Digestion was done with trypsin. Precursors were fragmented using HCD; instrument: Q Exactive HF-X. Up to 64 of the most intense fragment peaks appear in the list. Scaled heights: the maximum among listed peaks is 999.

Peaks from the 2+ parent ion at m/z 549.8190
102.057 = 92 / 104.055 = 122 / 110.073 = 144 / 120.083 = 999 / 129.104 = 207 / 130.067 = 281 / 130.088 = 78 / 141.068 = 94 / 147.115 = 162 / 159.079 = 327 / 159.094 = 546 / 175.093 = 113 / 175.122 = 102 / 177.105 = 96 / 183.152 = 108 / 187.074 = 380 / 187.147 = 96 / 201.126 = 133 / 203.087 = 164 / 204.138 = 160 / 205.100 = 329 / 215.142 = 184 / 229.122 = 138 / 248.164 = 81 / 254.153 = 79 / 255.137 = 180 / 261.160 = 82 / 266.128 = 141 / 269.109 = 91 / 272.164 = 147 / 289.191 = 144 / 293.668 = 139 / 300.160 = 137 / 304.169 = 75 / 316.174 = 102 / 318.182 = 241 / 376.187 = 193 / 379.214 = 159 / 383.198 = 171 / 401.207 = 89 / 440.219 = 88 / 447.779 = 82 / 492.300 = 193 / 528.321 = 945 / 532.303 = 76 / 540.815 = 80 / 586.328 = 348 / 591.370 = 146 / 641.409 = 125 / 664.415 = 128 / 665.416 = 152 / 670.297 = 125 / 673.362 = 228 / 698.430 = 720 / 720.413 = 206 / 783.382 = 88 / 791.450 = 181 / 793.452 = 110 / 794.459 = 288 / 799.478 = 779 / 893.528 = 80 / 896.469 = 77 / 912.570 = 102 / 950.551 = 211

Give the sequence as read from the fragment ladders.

From precursor m/z 549.8190 and charge 2+, the neutral mass comes to 1097.623 Da.

Series: y; read from: C-terminus; start: water plus a proton (19.018):
y1 147.115: +128.097 = K
y2 204.138: +57.023 = G
y3 261.160: +57.022 = G
y4 318.182: +57.022 = G
y6 528.321: +210.139 = tentatively L/I + P, order unknown
y7 641.409: +113.088 = L/I
y8 698.430: +57.021 = G
y9 799.478: +101.048 = T
y10 912.570: +113.092 = L/I
From the end of the y ladder to the whole peptide (MH+): 186.06 = tentatively W, or A + D, or E + G, order unknown

With a proton (1.007) as the starting point, the b ladder from the N-terminus reads:
b? 187.074: +186.067 = tentatively W, or A + D, or E + G, order unknown
b? 300.160: +113.086 = L/I
b? 401.207: +101.047 = T

These singly charged ions give only part of the sequence: (186.067 Da)LTGL(210.139 Da)GGGK. Mass does not tell L from I, so L stands for either.

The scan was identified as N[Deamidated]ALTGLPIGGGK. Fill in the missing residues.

186.067 = N[Deamidated]A (calculated 186.064)
210.139 = PI (calculated 210.137)
Its calculated mass is 1097.608 Da, and the precursor gives 1097.623.

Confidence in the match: 0.98
Labelled peaks:
528.321,y6
799.478,y9
698.430,y8
187.074,b2
159.079,a2
318.182,y4
129.104,y1-H2O
492.300,y11^2
383.198,b4-H2O
147.115,y1
204.138,y2
272.164,a3
300.160,b3
641.409,y7
912.570,y10
401.207,b4
440.219,b5-H2O
261.160,y3
447.779,y10-H2O^2
540.815,parent-H2O^2
130.088,y1-NH3